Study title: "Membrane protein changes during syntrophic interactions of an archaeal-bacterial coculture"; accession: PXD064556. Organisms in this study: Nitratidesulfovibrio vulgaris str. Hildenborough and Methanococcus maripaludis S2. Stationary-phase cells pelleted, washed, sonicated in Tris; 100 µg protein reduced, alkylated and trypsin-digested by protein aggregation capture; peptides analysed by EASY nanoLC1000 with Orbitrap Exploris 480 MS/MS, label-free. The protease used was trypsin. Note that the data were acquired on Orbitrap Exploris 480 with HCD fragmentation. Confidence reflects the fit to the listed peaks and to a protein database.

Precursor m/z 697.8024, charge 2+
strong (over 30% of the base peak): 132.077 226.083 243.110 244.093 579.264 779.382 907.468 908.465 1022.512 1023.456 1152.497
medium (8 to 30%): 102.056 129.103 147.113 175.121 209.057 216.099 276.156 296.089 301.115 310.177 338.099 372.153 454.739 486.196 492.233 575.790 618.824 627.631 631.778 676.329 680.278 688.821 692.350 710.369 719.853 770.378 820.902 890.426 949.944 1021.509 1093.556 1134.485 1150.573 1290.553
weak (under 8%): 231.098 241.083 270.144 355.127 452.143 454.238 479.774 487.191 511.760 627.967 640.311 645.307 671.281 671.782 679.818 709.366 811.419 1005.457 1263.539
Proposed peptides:
1. NQEDESLSSEEK (high)
Mods: none
Theoretical neutral mass: 1393.5845 Da
Mass error: +4.1 ppm
Bonds covered: 8 of 11
Neutral mass: 1393.590 Da
Stretches of unproven order: N1-Q2, D4-E5, S9-E10
Marked peaks: 147.113 y1 | 276.156 y2 | 492.233 y4 | 579.264 y5 | 692.350 y6 | 779.382 y7 | 1023.456 y9 | 1152.497 y10 | 243.110 b2 | 372.153 b3 | 129.103 y1-H2O | 1134.485 y10-H2O | 1263.539 y11-NH3 | 631.778 y11-H2O++ | 226.083 b2-NH3 | 355.127 b3-NH3 | 102.056 imm(E)
Another precursor seems to contribute: NEGANPTGSFKDR/2 at m/z 696.83, with 175.121 y1 | 244.093 b2 | 301.115 b3 | 486.196 b5 | 709.366 y6 | 907.468 y8 | 1021.509 y9